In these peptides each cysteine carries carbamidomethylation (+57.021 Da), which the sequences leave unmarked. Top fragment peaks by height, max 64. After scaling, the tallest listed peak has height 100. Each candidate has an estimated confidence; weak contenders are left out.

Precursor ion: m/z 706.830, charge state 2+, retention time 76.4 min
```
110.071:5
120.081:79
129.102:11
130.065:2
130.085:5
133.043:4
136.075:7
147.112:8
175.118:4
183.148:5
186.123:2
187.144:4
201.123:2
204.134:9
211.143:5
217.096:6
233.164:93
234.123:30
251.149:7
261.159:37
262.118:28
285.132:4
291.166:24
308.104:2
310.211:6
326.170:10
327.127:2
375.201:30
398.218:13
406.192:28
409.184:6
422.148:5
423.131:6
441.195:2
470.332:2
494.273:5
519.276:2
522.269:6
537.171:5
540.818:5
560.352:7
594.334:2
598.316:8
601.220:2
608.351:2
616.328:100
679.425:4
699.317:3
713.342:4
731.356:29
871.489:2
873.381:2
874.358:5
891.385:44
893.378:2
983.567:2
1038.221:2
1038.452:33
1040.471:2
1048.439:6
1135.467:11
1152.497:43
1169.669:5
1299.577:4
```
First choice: LFNFCDPIDSGK (0.99)
Mods: only the fixed ones
Calculated mass: 1411.6442 Da
Bond coverage: 10 of 11
From protein: Serine protease K12H4.7 (A0A7M7QNF4)
Location: 250-261
Observed mass: 1411.645 Da
Peaks accounted for:
```
110.071:5 none
120.081:79 immonium F
129.102:11 y1-18
130.065:2 none
130.085:5 y1-17
133.043:4 immonium C(cam)
136.075:7 none
147.112:8 y1
175.118:4 none
183.148:5 int PI-28
186.123:2 y2-18
187.144:4 none
201.123:2 none
204.134:9 y2
211.143:5 int PI
217.096:6 none
233.164:93 a2
234.123:30 int FN-28
251.149:7 none
261.159:37 b2
262.118:28 int FN
285.132:4 none
291.166:24 y3
308.104:2 int FC
310.211:6 none
326.170:10 int DPI
327.127:2 none
375.201:30 b3
398.218:13 none
406.192:28 y4
409.184:6 int FNF
422.148:5 int NFC
423.131:6 int FCD
441.195:2 int DPID
470.332:2 none
494.273:5 a4
519.276:2 y5
522.269:6 b4
537.171:5 int NFCD
540.818:5 none
560.352:7 none
594.334:2 none
598.316:8 y6-18
601.220:2 none
608.351:2 none
616.328:100 y6
679.425:4 none
699.317:3 none
713.342:4 y7-18
731.356:29 y7
871.489:2 none
873.381:2 y8-18
874.358:5 y8-17
891.385:44 y8
893.378:2 none
983.567:2 none
1038.221:2 none
1038.452:33 y9
1040.471:2 none
1048.439:6 none
1135.467:11 y10-17
1152.497:43 y10
1169.669:5 none
1299.577:4 none
```

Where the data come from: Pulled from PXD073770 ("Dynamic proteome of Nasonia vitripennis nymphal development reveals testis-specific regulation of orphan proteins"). In terms of species, the sample is from Nasonia vitripennis. Peptides were produced with trypsin as the protease. Acquisition instrument: Q Exactive HF.